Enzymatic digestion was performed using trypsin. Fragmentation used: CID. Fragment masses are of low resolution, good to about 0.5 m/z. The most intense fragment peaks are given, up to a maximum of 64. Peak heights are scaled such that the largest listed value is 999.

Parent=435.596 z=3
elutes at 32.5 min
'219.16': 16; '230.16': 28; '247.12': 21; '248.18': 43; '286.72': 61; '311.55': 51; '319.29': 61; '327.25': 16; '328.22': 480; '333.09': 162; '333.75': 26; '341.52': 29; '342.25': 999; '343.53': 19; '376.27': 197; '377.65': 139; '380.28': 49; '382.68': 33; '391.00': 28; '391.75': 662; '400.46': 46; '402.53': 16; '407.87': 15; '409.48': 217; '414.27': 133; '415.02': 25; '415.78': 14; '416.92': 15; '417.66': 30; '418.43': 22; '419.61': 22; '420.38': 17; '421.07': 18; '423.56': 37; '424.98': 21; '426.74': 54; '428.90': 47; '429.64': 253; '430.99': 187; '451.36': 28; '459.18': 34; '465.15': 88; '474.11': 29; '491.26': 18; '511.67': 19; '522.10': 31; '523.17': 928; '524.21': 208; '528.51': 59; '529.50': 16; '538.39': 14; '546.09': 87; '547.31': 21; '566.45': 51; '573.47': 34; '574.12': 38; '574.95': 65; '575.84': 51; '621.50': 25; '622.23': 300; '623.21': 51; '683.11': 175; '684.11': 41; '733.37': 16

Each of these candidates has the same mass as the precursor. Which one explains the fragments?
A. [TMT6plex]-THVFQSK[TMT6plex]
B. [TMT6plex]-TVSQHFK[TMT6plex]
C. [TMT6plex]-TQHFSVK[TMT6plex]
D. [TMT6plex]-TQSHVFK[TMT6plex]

Choice D ([TMT6plex]-TQSHVFK[TMT6plex]). Matched b and y ion counts: 3 for A, 4 for B, 5 for C and 12 for D.

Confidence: firm
Peak annotations: 333.09 [b(4)-H2O^2], 342.25 [b(4)^2], 376.27 [y(1)], 380.28 [y(4)^2], 391.75 [b(5)^2], 423.56 [y(5)^2], 429.64 [precursor-H2O^3], 430.99 [a(2)], 459.18 [b(2)], 465.15 [b(6)^2], 523.17 [y(2)], 524.21 [y(2) 13C], 546.09 [b(3)], 622.23 [y(3)], 623.21 [y(3) 13C], 683.11 [b(4)], 684.11 [b(4) 13C]